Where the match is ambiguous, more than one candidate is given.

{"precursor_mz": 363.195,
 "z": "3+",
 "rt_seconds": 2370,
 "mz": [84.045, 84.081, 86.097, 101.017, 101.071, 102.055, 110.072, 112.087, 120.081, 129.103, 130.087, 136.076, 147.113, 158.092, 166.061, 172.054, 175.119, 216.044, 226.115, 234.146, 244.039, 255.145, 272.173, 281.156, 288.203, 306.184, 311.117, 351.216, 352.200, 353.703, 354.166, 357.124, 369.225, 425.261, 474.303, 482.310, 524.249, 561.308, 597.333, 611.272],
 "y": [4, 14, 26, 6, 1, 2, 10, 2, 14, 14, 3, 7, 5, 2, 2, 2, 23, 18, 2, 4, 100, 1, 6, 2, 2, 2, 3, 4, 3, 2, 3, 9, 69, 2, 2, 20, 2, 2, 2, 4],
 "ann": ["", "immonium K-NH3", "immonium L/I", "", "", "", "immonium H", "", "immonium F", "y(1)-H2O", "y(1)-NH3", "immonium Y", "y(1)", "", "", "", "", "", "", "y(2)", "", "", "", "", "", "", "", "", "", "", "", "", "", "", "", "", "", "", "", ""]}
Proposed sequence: FHGHVYLSK
Match probability: 90%
Alternatives: none in contention
Modified residues: none; Theoretical neutral mass: 1086.5611 Da; Explained intensity: 25%; Protein's organism: Homo sapiens; Neutral mass: 1086.563 Da; Residues whose order the peaks leave open: F1-L7

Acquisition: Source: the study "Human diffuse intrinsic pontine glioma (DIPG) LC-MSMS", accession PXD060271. The sample was prepared from Homo sapiens. Proteins were cut into peptides with trypsin. MS/MS on Q Exactive HF, fragmentation by HCD.